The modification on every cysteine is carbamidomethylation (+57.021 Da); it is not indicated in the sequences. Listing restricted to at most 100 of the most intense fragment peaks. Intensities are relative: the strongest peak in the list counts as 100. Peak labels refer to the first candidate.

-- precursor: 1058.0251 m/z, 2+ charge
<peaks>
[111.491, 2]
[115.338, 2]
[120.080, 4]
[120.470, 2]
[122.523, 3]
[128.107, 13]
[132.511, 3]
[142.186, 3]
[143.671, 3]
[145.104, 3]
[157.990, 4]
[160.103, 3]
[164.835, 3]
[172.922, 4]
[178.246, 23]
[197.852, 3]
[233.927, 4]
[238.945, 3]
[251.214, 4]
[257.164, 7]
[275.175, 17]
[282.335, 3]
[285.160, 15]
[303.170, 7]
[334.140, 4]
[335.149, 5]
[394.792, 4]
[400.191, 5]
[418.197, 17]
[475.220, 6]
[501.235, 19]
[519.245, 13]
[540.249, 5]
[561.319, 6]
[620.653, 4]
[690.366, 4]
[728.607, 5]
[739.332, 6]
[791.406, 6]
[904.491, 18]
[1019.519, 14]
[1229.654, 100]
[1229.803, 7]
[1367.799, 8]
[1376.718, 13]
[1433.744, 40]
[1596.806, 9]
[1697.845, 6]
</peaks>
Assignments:
ion	m/z
y2 +CR	335.149
y4 +LI	561.319
y5 +E	690.366
y6 +T	791.406
y7 +L	904.491
y8 +D	1019.519
y10 +PL	1229.654
y11 +F	1376.718
y12 +G	1433.744
y13 +Y	1596.806
y14 +T	1697.845
b2 +(ac)-LF	303.170
b3 +D	418.197
b4 +T	519.245
b6 +YG	739.332
b2-H2O	285.160
b3-H2O	400.191
b4-H2O	501.235
a1	128.107
a2	275.175
Imm-F	120.080
Best match: (ac)-LFDTYGFPLDLTELICR
Confidence: good, 85%
Also possible: none
Molecular formula: C98H147N21O29S
Theoretical neutral mass: 2114.0394 Da
Precursor mass error: -1.8 ppm
Explained intensity: 73%
Bond coverage: 12 of 16
From protein: Alanine--tRNA ligase (alaS, A0AAD1BIR5)
Protein's organism: Prevotella intermedia
Measured neutral mass: 2114.036 Da

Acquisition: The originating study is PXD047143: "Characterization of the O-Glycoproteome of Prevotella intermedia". Species sampled: Prevotella intermedia ATCC 25611 = DSM 20706. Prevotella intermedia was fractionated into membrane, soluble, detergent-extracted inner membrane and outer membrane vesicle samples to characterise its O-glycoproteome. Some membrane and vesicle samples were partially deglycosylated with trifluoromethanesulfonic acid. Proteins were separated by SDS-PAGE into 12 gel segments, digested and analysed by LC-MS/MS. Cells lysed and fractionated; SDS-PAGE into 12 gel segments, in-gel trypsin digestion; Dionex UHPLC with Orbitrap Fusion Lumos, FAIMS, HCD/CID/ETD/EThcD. Sample conditions: strain: ATCC 25611. The enzyme used for digestion was trypsin. For these measurements the instrument was Orbitrap Fusion Lumos.